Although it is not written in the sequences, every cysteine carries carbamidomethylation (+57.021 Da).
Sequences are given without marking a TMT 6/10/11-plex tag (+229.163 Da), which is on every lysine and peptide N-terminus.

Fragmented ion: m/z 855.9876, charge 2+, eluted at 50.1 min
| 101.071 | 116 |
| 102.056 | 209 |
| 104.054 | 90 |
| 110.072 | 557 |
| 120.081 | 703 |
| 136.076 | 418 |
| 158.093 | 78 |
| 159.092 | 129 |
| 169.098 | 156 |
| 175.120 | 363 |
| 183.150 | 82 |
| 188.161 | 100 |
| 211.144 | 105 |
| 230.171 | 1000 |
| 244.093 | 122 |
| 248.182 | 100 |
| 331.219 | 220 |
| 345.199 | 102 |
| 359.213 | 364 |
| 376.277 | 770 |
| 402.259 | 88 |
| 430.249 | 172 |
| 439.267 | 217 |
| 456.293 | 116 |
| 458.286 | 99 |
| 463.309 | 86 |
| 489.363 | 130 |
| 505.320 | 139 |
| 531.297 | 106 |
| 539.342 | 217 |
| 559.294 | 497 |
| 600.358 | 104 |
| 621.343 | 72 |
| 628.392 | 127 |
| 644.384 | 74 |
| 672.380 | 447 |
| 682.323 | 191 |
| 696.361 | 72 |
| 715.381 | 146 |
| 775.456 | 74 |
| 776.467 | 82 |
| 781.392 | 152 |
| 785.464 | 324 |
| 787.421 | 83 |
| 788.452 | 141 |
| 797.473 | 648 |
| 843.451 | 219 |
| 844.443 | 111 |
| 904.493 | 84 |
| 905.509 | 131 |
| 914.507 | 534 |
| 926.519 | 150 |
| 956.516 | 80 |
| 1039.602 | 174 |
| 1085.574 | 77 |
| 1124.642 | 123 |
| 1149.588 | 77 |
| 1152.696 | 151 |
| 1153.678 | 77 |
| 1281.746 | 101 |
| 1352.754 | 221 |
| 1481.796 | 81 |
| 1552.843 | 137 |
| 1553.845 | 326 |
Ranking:
* EAELLEPLMPAIR 0.99
Modifications: only the fixed ones
Molecular formula: C74[13C]4H132N17[15N]O22S
Theoretical neutral mass: 1709.9589 Da
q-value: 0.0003
Protein match: Coatomer subunit beta (COPB1, P53618)
Protein positions: 129-141
Organism: Homo sapiens
Measured neutral mass: 1709.961 Da
Peak labels: 102.056: immonium E | 104.054: immonium M | 158.093: y1-NH3 | 175.120: y1 | 230.171: cleaved tag | 331.219: a1 | 359.213: b1 | 402.259: a2 | 430.249: b2 | 439.267: y4-NH3 | 456.293: y4 | 531.297: a3 | 559.294: b3 | 644.384: a4 | 672.380: b4 | 785.464: b5 | 797.473: y7 | 914.507: b6 | 926.519: y8 | 1039.602: y9 | 1124.642: b8 | 1152.696: y10 | 1281.746: y11 | 1352.754: b10

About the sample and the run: Taxonomy: Homo sapiens. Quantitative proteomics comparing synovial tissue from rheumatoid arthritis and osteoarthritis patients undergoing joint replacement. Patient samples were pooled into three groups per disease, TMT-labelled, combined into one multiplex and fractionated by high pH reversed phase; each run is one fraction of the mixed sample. Digested with trypsin. MS instrument: Q Exactive | fragmentation: HCD.